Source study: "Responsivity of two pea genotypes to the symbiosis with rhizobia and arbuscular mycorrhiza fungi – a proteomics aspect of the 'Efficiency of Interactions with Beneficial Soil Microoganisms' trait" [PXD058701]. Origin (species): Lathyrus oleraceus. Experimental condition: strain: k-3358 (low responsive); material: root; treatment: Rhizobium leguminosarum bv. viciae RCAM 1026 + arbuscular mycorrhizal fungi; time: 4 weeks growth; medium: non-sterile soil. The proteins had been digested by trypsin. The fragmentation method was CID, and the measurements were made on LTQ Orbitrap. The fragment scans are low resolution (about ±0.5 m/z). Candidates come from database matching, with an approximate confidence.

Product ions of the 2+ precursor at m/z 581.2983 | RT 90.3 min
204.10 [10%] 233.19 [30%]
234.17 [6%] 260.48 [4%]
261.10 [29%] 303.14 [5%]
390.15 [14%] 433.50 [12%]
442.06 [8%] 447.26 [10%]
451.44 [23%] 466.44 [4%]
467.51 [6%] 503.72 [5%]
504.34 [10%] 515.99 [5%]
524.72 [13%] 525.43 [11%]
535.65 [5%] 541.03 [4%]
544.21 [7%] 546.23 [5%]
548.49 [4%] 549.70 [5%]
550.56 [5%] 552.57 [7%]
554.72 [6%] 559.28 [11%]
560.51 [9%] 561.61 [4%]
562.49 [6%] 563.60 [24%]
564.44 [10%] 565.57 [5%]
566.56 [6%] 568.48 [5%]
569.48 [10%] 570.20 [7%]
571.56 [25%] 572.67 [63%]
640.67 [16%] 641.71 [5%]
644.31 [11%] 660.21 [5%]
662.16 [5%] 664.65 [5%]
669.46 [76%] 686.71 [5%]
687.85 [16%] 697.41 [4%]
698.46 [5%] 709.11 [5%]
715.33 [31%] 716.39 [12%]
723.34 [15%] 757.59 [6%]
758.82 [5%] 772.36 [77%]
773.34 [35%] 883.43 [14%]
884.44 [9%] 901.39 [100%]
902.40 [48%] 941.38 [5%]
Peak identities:
y10: 901.39
y9: 772.36
prec-H2O 2+: 572.67
y10 M+1: 902.40
y9 M+1: 773.34
y8: 715.33
a2: 233.19
b2: 261.10
y10 2+: 451.44
y4 or b3: 390.15
y10-H2O: 883.43
y11 2+: 524.72
y8 M+1: 716.39
y6: 504.34
y2: 204.10
y5 or b4: 447.26
y10-H2O M+1: 884.44
b5: 544.21
y3: 303.14
b10-NH3: 941.38
ID: LFEGPNGGSVGK (99%)
Mods: none; Molecular formula: C51H80N14O17; Calculated monoisotopic mass: 1160.5826 Da; Backbone bonds with an ion: 8 of 11; Residues whose order the peaks leave open: G7-S9, G11-K12